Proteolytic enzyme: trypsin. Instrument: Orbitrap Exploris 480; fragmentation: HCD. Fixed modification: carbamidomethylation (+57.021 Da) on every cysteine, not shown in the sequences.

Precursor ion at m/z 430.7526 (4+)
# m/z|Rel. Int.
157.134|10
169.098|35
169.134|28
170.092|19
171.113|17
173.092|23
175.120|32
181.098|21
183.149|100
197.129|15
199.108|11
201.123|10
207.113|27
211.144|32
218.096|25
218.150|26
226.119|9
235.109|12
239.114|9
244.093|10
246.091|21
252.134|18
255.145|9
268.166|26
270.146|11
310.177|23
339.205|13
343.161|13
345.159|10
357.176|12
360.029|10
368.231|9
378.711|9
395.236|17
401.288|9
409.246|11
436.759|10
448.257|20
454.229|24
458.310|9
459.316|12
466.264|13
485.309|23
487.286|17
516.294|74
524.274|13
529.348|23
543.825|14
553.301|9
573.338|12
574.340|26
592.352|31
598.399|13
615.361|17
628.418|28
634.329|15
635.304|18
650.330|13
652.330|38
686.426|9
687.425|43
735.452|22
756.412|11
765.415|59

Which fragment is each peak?
218.150 = y_2 +AK | 485.309 = y_5 +GPL | 598.399 = y_6 +L | 735.452 = y_7 +H | 368.231 = y_7 2+ | 436.759 = y_8 2+ +H | 487.286 = y_9 2+ +T | 543.825 = y_10 2+ +L | 592.352 = y_11 2+ +P | 395.236 = y_11 3+ | 169.098 = b_2 +AP | 268.166 = b_3 +V | 466.264 = b_5 +PT | 201.123 = y_2-NH3 | 448.257 = b_5-H2O | 252.134 = PTA-H2O internal | 270.146 = PTA internal | 339.205 = GPLA internal

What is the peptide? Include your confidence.
APVPTAPLTHHLGPLAK, 99%